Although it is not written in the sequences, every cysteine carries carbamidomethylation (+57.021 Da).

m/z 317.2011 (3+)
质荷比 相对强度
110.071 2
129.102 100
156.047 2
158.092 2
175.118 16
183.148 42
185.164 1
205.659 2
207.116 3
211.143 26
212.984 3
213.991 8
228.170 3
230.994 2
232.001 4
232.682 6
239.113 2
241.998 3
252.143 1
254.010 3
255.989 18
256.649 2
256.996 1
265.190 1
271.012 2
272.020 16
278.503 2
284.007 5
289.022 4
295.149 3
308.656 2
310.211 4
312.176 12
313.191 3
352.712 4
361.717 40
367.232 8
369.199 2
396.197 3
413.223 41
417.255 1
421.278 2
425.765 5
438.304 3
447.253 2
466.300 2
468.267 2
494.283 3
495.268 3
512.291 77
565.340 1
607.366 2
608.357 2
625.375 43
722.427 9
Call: VKPLVTHR
Match confidence: confident, 99%
Runners-up: none
Modified residues: none
Calculated mass: 948.5869 Da
Mass error: -5.7 ppm
Bond coverage: 7 of 7
Organism: Homo sapiens
Observed mass: 948.581 Da
Order not shown by the fragments: none
Assignments:
y4	512.291
y5	625.375
y3	413.223
y6++	361.717
b2-NH3	211.143
y1	175.118
y2	312.176
y6	722.427
y7++	425.765
int PLV	310.211
y6-H2O++	352.712
y4-H2O	494.283
y3++	207.116
b2	228.170
y5++	313.191
y4-NH3	495.268
y3-NH3	396.197
y2-NH3	295.149
b4	438.304
int TH	239.113
b4-NH3	421.278
y1-NH3	158.092
y4++	256.649
y5-H2O	607.366
Imm-H	110.071
y7-NH3++	417.255

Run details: The sample is from Homo sapiens. Ions fragmented via HCD.